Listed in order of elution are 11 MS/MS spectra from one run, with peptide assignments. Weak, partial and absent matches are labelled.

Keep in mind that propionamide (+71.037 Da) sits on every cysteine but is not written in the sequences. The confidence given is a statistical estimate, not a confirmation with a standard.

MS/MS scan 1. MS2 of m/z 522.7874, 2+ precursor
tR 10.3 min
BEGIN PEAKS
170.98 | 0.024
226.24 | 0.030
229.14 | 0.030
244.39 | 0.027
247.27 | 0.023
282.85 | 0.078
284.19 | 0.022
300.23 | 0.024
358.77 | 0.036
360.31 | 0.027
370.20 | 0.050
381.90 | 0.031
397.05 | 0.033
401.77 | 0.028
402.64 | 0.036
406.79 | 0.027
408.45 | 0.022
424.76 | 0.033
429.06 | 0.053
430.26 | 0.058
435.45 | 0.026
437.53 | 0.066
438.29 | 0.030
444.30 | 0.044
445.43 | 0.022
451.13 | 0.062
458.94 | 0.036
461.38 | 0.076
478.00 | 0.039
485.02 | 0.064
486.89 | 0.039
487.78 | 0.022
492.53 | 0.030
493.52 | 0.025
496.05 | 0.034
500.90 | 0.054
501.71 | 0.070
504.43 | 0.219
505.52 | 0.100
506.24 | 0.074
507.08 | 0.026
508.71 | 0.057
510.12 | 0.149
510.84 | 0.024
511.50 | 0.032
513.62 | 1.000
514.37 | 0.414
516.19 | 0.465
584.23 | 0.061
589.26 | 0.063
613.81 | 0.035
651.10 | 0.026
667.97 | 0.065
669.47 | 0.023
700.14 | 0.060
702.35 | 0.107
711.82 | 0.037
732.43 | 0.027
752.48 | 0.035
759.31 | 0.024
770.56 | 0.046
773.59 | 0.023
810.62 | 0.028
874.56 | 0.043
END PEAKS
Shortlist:
1. VATAIQDQAK [fairly high]
Organism: Eubacterium maltosivorans
Neutral mass: 1043.560 Da
Peak labels:
* 170.98 = b2
* 513.62 = prec-18^2+
* 584.23 = b6
* 589.26 = y5
* 702.35 = y6
* 874.56 = y8

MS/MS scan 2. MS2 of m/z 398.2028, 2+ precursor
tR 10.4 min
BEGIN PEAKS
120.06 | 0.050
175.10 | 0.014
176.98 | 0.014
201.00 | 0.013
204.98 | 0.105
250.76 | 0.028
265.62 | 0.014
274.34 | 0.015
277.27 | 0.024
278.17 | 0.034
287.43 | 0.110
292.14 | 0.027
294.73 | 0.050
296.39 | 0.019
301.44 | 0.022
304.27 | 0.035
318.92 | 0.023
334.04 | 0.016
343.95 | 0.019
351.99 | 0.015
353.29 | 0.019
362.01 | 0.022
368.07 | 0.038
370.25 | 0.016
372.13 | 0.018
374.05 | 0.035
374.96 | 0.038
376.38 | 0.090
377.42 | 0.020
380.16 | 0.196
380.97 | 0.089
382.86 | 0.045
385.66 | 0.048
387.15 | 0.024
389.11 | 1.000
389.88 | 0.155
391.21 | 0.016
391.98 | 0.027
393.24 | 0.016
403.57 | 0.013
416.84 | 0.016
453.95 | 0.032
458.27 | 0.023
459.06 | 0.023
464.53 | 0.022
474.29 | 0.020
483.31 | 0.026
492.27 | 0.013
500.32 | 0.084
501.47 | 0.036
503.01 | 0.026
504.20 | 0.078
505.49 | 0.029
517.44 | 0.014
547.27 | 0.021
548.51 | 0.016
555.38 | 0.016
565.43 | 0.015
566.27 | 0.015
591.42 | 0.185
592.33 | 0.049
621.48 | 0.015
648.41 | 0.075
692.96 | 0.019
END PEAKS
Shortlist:
1. FGSTVER [high]
Organism: Eubacterium maltosivorans
Neutral mass: 794.391 Da
Peak labels:
* 204.98 = b2
* 287.43 = y5-18^2+
* 292.14 = b3
* 304.27 = y2
* 389.11 = prec-18^2+
* 474.29 = b5-18
* 591.42 = y5
* 592.33 = y5 isotope
* 648.41 = y6

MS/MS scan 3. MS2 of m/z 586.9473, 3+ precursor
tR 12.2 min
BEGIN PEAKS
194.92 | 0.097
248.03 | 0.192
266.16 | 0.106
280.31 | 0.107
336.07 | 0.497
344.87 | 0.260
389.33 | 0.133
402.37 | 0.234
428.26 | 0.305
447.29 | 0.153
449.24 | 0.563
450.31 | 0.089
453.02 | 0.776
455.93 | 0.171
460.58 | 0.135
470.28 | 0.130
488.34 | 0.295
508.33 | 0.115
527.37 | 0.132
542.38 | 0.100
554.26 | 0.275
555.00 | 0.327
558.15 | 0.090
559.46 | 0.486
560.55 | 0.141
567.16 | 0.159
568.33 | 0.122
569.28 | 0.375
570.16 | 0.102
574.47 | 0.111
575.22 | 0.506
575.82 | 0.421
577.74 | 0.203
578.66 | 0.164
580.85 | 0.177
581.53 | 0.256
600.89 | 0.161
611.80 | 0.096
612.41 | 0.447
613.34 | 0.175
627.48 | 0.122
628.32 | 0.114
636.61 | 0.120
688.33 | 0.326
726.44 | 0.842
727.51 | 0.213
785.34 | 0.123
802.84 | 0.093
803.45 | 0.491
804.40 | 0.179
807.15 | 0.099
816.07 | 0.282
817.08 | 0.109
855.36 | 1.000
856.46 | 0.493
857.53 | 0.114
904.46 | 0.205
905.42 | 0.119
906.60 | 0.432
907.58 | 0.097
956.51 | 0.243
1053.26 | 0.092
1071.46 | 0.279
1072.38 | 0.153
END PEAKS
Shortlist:
1. REYYNETDEAVNKK [high]
Organism: Eubacterium maltosivorans
Neutral mass: 1757.820 Da
Peak labels:
* 280.31 = y5^2+
* 344.87 = y6^2+
* 389.33 = y3
* 402.37 = y7^2+
* 428.26 = b6^2+
* 449.24 = b3
* 450.31 = b3 isotope
* 453.02 = y8^2+
* 488.34 = y4
* 527.37 = b8-18^2+
* 542.38 = y5-17
* 559.46 = y5
* 560.55 = y5 isotope
* 574.47 = y10^2+
* 600.89 = b9^2+
* 612.41 = b4
* 613.34 = b4 isotope
* 627.48 = b10-18^2+
* 636.61 = b10^2+
* 688.33 = y6
* 726.44 = b5
* 727.51 = b5 isotope
* 803.45 = y7
* 804.40 = y7 isotope
* 807.15 = b13^2+
* 855.36 = b6
* 856.46 = b6 isotope
* 904.46 = y8
* 905.42 = y8 isotope
* 956.51 = b7
* 1071.46 = b8
* 1072.38 = b8 isotope

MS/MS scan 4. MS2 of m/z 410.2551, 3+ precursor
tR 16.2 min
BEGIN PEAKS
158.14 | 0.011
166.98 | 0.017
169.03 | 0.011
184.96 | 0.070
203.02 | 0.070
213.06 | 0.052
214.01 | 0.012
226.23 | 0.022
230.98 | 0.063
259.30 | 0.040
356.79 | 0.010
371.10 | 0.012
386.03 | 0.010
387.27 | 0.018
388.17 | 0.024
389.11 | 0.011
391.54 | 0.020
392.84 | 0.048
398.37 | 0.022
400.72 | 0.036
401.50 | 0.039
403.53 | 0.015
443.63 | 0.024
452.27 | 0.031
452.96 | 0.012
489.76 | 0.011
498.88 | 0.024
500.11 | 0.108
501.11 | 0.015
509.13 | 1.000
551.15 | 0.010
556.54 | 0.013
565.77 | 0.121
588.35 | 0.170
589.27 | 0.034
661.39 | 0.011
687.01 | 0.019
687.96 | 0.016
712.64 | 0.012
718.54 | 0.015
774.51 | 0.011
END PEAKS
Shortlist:
1. VILEKEIKEK [high]
Organism: Eubacterium maltosivorans
Neutral mass: 1227.743 Da
Peak labels:
* 213.06 = b2
* 452.27 = y7^2+
* 509.13 = y8^2+
* 565.77 = y9^2+

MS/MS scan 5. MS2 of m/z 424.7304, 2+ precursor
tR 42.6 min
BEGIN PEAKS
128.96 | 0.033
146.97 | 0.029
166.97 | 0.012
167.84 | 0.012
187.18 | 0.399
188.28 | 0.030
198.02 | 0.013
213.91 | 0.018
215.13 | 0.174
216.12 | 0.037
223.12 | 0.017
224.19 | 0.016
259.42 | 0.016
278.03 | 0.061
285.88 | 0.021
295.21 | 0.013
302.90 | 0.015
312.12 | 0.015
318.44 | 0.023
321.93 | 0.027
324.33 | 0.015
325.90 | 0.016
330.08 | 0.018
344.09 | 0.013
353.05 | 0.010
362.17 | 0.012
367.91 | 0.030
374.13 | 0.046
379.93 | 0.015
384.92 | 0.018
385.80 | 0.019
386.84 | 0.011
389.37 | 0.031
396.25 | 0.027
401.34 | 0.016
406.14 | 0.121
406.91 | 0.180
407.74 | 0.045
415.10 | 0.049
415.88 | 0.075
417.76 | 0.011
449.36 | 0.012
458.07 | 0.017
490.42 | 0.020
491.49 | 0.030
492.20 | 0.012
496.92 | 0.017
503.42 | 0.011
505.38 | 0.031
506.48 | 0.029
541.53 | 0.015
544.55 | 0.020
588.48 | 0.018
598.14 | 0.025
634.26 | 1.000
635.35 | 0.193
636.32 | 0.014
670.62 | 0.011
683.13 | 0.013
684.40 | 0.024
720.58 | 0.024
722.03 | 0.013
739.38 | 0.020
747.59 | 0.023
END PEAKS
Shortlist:
1. TLENLMK [high]
Organism: Eubacterium maltosivorans
Neutral mass: 847.446 Da
Peak labels:
* 128.96 = y1-18
* 146.97 = y1
* 187.18 = a2
* 215.13 = b2
* 278.03 = y2
* 505.38 = y4
* 634.26 = y5
* 635.35 = y5 isotope
* 684.40 = b6-18

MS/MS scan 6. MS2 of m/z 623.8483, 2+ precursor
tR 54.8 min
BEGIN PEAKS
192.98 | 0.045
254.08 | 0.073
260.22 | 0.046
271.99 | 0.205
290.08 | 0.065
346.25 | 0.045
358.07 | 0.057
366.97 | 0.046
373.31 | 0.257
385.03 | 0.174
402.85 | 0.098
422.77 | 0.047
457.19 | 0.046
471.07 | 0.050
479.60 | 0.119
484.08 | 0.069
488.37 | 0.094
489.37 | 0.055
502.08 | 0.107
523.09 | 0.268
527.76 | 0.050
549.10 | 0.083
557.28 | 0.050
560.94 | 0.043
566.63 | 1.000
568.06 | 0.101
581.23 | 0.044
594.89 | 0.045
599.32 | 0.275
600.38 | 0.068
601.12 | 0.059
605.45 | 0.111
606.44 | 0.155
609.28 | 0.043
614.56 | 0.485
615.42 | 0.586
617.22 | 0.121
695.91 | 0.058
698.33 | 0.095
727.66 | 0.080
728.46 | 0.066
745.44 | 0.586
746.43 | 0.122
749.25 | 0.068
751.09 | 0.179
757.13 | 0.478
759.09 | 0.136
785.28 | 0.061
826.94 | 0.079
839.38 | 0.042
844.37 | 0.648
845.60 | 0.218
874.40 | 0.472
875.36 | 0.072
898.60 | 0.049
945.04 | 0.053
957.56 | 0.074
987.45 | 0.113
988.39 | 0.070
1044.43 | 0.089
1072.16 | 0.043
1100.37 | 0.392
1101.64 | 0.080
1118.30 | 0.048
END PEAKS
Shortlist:
1. DSSLVKEDLLK [high]
Organism: Eubacterium maltosivorans
Neutral mass: 1245.682 Da
Peak labels:
* 260.22 = y2
* 271.99 = b3-18
* 290.08 = b3
* 373.31 = y3 or y6^2+
* 385.03 = b4-18
* 402.85 = b4
* 422.77 = y7^2+
* 471.07 = y4-17
* 479.60 = y8^2+
* 484.08 = b5-18
* 488.37 = y4
* 502.08 = b5
* 523.09 = y9^2+
* 566.63 = y10^2+
* 599.32 = y5-18
* 600.38 = y5-18 isotope
* 614.56 = prec-18^2+
* 617.22 = y5
* 745.44 = y6
* 746.43 = y6 isotope
* 759.09 = b7
* 844.37 = y7
* 874.40 = b8
* 875.36 = b8 isotope
* 957.56 = y8
* 987.45 = b9
* 988.39 = b9 isotope
* 1044.43 = y9
* 1100.37 = b10

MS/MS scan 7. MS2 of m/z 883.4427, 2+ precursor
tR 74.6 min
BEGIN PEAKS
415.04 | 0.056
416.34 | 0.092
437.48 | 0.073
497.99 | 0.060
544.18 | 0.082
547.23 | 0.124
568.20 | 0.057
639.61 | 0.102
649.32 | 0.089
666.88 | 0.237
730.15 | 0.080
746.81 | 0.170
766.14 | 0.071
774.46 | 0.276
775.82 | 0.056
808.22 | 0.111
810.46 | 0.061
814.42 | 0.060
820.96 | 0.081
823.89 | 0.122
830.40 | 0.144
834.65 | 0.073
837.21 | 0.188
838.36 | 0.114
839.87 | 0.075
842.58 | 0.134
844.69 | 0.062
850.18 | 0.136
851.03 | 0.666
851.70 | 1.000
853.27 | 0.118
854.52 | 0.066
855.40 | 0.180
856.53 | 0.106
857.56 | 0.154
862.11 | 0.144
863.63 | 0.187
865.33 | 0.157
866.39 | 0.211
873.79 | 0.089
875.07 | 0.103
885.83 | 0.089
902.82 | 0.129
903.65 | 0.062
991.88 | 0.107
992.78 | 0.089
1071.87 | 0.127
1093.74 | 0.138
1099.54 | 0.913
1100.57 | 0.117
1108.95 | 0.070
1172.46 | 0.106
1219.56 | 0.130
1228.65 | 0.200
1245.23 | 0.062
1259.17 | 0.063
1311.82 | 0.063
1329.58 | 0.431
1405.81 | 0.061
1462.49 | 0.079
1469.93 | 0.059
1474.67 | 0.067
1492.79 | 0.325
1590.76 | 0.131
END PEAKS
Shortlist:
1. CVYTEPEVAGVGLTEK [fairly high]
Organism: Eubacterium maltosivorans
Neutral mass: 1764.871 Da
Peak labels:
* 437.48 = y9^2+
* 547.23 = y5
* 649.32 = b5-18
* 746.81 = y14^2+
* 774.46 = y8
* 855.40 = y9-18
* 856.53 = y9-18 isotope
* 865.33 = a7
* 1099.54 = y11
* 1100.57 = y11 isotope
* 1219.56 = b11
* 1228.65 = y12
* 1311.82 = y13-18
* 1329.58 = y13
* 1474.67 = y14-18
* 1492.79 = y14

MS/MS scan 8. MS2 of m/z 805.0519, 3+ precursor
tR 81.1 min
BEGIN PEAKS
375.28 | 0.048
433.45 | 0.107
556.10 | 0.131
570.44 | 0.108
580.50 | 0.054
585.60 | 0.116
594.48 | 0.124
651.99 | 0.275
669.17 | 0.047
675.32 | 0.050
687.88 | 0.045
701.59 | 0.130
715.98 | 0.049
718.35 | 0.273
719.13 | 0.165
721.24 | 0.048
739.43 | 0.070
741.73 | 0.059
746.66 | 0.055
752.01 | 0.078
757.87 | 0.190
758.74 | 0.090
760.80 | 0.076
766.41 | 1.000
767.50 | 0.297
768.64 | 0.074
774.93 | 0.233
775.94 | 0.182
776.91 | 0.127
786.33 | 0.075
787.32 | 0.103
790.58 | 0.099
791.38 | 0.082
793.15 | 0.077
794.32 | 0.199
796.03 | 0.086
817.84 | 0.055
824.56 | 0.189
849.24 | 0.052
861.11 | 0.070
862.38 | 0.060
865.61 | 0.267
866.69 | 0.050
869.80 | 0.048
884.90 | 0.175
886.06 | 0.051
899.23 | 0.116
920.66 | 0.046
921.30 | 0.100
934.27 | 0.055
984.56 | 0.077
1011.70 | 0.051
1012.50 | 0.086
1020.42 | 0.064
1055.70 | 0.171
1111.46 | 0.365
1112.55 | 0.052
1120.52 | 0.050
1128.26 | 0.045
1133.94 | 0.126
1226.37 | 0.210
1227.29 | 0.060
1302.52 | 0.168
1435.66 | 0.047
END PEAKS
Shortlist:
1. IVGGCANNVLVDPQTGEELEER [fairly high]
Organism: Eubacterium maltosivorans
Neutral mass: 2412.134 Da
Peak labels:
* 556.10 = b11^2+
* 594.48 = y10^2+
* 651.99 = y11^2+
* 669.17 = b7-17
* 675.32 = y5
* 701.59 = y12^2+
* 757.87 = y13^2+
* 786.33 = y6-18
* 787.32 = y6-17
* 869.80 = b17^2+
* 899.23 = b9
* 921.30 = y16^2+
* 934.27 = b18^2+
* 1012.50 = b10
* 1055.70 = b20^2+
* 1111.46 = b11
* 1112.55 = b11 isotope
* 1226.37 = b12
* 1227.29 = b12 isotope
* 1302.52 = y11

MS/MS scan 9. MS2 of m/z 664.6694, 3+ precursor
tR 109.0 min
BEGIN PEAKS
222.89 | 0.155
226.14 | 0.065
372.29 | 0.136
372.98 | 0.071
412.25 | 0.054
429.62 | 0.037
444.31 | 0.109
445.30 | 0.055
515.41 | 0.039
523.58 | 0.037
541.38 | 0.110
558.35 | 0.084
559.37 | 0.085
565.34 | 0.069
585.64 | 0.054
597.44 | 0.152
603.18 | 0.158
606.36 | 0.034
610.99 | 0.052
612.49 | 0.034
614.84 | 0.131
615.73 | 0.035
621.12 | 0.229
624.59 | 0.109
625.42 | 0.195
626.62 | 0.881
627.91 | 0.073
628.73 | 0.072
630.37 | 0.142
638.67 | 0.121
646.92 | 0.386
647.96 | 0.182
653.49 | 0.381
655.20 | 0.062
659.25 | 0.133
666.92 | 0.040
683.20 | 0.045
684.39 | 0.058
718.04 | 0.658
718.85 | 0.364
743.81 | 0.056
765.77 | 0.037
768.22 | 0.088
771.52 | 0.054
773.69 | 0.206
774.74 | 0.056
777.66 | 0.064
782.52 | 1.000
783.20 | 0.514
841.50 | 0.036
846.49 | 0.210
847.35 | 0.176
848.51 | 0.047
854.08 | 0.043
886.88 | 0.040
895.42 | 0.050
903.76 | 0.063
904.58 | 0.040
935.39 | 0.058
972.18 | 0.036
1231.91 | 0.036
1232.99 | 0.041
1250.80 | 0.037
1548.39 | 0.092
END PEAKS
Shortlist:
1. DANKEWNLYDLADRIR [high]
Organism: Eubacterium maltosivorans
Neutral mass: 1990.986 Da
Peak labels:
* 222.89 = y3^2+
* 372.29 = y6^2+
* 412.25 = b4-17
* 444.31 = y3
* 541.38 = y4-18 or b5-17
* 558.35 = b5
* 559.37 = y4
* 612.49 = y5-18
* 626.62 = y15^3+
* 630.37 = y5
* 718.04 = y11^2+
* 773.69 = y12-18^2+
* 782.52 = y12^2+
* 846.49 = y13^2+
* 903.76 = y14^2+

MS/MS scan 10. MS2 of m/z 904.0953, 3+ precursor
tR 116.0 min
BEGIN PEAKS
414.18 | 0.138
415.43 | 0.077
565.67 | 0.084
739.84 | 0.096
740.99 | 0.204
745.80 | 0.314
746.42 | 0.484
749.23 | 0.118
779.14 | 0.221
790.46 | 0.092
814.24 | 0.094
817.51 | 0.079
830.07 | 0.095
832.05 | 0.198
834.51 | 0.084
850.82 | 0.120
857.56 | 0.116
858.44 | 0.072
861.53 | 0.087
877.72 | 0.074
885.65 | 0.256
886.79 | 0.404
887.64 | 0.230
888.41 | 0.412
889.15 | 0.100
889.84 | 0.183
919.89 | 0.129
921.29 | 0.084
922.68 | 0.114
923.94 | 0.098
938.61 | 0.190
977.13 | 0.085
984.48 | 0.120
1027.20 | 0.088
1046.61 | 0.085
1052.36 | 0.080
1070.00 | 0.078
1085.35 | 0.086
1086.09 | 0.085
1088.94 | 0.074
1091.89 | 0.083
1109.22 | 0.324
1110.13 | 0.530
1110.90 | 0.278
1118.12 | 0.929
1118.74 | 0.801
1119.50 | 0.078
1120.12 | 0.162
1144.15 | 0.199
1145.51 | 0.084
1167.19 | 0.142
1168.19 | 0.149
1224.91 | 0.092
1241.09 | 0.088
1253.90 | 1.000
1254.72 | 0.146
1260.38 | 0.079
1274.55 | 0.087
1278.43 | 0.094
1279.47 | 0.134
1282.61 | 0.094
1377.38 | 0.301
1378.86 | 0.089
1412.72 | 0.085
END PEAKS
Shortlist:
1. AGLTIDDMDLVEANEAFAAQSCAVGK [low]
Neutral mass: 2709.264 Da
Peak labels:
* 830.07 = b16^2+
* 834.51 = y8
* 888.41 = y9-17
* 889.84 = y17^2+
* 1052.36 = y10
* 1253.90 = b24^2+
* 1282.61 = b25^2+ or y24-18^2+

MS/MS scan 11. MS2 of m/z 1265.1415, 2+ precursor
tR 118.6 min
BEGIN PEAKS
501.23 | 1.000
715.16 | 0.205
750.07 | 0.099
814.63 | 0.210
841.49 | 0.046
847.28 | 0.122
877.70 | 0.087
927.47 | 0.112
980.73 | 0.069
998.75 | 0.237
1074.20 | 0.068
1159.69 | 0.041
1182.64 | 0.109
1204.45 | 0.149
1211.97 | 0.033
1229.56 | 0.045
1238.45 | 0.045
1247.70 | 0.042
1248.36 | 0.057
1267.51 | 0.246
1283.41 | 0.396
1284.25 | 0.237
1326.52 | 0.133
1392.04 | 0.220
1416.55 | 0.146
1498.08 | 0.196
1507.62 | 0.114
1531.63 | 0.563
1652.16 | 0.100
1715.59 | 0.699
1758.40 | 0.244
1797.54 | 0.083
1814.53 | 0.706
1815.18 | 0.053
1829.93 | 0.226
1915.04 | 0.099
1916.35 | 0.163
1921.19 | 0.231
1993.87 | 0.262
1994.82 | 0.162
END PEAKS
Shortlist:
1. NAQIASDFLQDNVDALVTIPNDR [fairly high]
Organism: Eubacterium maltosivorans
Neutral mass: 2528.268 Da
Peak labels:
* 501.23 = y4
* 715.16 = y6
* 814.63 = y7
* 847.28 = b8
* 927.47 = y8
* 980.73 = y9-18
* 998.75 = y9
* 1326.52 = y12
* 1416.55 = b13
* 1531.63 = b14
* 1715.59 = b16
* 1814.53 = b17
* 1829.93 = y16

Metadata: Species sampled: Eubacterium maltosivorans. Recorded for this sample: material: cells; time: late exponential phase. Digested with trypsin. Peptides were fragmented with CID and the spectra were recorded on LTQ Orbitrap. Fragments were measured at unit resolution, so match them within 0.5 m/z.